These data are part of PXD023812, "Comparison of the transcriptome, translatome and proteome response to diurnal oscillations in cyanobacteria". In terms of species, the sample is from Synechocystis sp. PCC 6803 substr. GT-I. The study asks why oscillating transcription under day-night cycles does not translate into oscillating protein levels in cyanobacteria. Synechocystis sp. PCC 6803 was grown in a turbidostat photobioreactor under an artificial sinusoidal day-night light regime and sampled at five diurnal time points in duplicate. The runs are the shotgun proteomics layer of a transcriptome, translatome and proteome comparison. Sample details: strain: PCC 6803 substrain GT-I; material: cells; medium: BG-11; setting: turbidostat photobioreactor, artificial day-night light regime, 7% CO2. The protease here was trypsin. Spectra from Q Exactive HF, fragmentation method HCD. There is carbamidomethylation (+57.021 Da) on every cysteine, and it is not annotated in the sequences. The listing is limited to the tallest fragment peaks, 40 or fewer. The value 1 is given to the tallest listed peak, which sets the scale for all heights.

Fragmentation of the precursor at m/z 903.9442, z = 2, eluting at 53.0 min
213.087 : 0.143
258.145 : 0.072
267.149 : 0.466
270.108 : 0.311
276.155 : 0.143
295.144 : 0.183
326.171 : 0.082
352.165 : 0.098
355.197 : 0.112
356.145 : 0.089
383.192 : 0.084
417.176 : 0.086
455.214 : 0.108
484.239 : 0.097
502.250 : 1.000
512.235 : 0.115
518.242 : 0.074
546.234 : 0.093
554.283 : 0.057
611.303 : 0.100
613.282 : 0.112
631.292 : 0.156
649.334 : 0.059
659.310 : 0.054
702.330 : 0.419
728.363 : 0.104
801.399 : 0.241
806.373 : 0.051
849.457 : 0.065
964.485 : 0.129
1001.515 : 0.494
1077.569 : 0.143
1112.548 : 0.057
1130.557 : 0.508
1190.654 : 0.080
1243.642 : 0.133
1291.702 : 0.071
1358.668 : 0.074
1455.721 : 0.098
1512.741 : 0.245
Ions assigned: 502.250 y4, 1130.557 y10, 1001.515 y9, 267.149 a2, 702.330 y6, 270.108 int. GPD, 1512.741 y14, 801.399 y7, 295.144 b2, 631.292 y5, 276.155 y2, 213.087 int. PD, 1243.642 y11, 613.282 y5-H2O, 455.214 int. PDLE, 728.363 y13^2, 352.165 b3, 1455.721 y13, 484.239 y4-H2O, 546.234 b5-H2O, 356.145 int. EPE, 417.176 int. FGPD, 383.192 int. GPDL, 326.171 int. PDL, 1358.668 y12, 258.145 y2-H2O, 1112.548 y10-H2O, 554.283 int. PDLEV, 806.373 b7
Proposed peptide: FFGPDLEVTVAEPEEK
Chance of being right: 0.99
Chemical formula: C83H123N17O28
Monoisotopic mass: 1805.8723 Da
Precursor error: +0.8 ppm
Intensity explained: 85%
Residues the ladder does not order: V8-T9, P13-E14, E15-K16